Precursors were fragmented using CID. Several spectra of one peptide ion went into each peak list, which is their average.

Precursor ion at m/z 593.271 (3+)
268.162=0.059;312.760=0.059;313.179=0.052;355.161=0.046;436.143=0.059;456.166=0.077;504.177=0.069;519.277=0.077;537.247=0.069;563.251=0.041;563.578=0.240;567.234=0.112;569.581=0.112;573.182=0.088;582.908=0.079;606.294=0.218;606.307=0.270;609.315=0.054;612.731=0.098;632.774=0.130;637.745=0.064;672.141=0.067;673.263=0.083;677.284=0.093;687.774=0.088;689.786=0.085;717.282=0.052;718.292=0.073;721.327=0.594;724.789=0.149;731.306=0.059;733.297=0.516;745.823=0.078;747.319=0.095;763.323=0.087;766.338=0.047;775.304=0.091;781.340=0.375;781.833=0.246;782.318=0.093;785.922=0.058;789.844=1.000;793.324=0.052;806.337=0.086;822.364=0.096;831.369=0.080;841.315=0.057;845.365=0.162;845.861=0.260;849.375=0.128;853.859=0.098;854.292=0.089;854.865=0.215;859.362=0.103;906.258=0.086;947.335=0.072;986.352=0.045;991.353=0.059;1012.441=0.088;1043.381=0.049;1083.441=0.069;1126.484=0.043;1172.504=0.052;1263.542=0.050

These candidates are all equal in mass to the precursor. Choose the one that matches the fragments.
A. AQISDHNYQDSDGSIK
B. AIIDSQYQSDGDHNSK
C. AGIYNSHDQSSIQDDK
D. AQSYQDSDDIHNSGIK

A
Tally of matched b and y ions: 15 for A, 2 for B, 5 for C and 4 for D.

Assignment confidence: 99%
Labelled peaks: 313.179 -> b3 | 519.277 -> y5 | 569.581 -> y15(3+) | 606.307 -> y6 | 687.774 -> b12(2+) | 689.786 -> y12(2+) | 721.327 -> y7 | 724.789 -> y13-17(2+) | 733.297 -> y13(2+) | 766.338 -> b7 | 781.340 -> y14-17(2+) | 781.833 -> y14-17(2+)+i | 789.844 -> y14(2+) | 831.369 -> y8-18 | 845.365 -> y15-17(2+) | 845.861 -> y15-17(2+)+i | 849.375 -> y8 | 853.859 -> y15(2+) | 1012.441 -> y9 | 1126.484 -> y10 | 1172.504 -> b10 | 1263.542 -> y11